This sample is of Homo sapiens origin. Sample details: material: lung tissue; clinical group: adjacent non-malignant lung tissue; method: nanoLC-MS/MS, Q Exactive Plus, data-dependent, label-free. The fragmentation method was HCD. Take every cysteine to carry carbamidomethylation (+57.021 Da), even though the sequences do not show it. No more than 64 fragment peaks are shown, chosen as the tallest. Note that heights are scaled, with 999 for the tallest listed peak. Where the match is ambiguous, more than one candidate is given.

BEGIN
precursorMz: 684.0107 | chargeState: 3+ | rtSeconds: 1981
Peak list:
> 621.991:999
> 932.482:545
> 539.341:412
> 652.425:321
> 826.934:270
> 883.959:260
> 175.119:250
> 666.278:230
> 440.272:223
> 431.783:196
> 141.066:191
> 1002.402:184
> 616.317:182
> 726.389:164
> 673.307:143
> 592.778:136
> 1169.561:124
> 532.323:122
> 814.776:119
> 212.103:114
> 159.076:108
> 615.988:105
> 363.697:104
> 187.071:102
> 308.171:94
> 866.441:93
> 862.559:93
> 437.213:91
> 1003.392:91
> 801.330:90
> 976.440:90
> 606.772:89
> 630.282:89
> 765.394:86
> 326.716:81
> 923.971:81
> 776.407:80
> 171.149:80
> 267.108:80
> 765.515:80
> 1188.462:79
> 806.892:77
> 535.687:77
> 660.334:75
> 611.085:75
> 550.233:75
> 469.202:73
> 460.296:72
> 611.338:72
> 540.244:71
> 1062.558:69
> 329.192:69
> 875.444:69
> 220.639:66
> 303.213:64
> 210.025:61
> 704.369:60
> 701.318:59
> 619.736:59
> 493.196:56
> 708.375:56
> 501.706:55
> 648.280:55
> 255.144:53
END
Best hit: ADPNTCRGDSGGPLIVHKR, high
Modified residues: only the fixed ones
Calculated mass: 2049.0174 Da
Cleavages seen: 14 of 18
From protein: Complement factor B (CFB, P00751)
Protein positions: 690-708
Order not fixed by the main ion series: C6-D9, S10-G11
Assigned peaks:
175.119: y1
303.213: y2
440.272: y3
220.639: y3++
539.341: y4
652.425: y5
326.716: y5++
765.515: y6
862.559: y7
431.783: y7++
460.296: y8++
532.323: y10++
776.407: y14++
826.934: y15++
883.959: y16++
932.482: y17++
621.991: y17+++
660.334: y18+++
187.071: b2
1188.462: b12
875.444: y16-NH3++
923.971: y17-NH3++
159.076: a2
212.103: int(PN)